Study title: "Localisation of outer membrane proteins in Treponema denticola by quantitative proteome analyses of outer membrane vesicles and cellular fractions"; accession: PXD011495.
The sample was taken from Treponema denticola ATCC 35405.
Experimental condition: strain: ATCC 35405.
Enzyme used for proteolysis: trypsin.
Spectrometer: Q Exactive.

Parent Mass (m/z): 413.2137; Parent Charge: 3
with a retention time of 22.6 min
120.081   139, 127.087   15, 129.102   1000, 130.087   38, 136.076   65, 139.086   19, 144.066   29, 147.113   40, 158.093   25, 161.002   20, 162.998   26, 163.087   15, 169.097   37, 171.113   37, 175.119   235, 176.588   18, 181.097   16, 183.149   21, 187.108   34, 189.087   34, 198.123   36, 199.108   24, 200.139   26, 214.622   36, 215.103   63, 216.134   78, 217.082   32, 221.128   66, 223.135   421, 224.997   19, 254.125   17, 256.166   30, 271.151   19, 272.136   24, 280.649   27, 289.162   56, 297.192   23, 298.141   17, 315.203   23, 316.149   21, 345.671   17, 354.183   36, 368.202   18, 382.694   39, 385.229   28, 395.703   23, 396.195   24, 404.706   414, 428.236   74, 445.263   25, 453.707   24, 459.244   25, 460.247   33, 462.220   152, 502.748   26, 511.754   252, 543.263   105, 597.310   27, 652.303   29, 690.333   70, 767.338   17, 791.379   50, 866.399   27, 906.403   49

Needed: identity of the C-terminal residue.
The residue is arginine (R).

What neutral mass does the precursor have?
1236.619 Da, the result of (m/z minus 1.00728) times 3.

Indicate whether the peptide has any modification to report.
Yes, this peptide carries deamidation on N7.

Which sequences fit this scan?
SKVDTFN[Deamidated]NRR - 99%

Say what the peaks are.
F immonium 120.081 | y(1)-NH3 158.093 | y(1) 175.119 | VD-CO internal 187.108 | DT-CO internal 189.087 | b(2)-H2O 198.123 | b(2)-NH3 199.108 | y(3)-NH3++ 214.622 | VD internal 215.103 | b(2) 216.134 | DT internal 217.082 | y(3)++ 223.135 | NR internal 271.151 | y(4)-NH3++ 272.136 | y(4)++ 280.649 | b(3)-H2O 297.192 | VDT-H2O internal 298.141 | b(3) 315.203 | VDT internal 316.149 | y(5)-NH3++ 345.671 | y(5)++ 354.183 | y(6)-H2O++ 395.703 | y(6)-NH3++ 396.195 | y(6)++ 404.706 | y(3)-NH3 428.236 | y(3) 445.263 | y(7)-NH3++ 453.707 | y(7)++ 462.220 | y(8)-H2O++ 502.748 | y(8)++ 511.754 | y(4)-NH3 543.263 | y(5)-NH3 690.333 | y(6)-NH3 791.379 | y(7)-NH3 906.403

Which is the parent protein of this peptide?
Large ribosomal subunit protein bL17 (rplQ, Q73PK7), residues 55 to 64.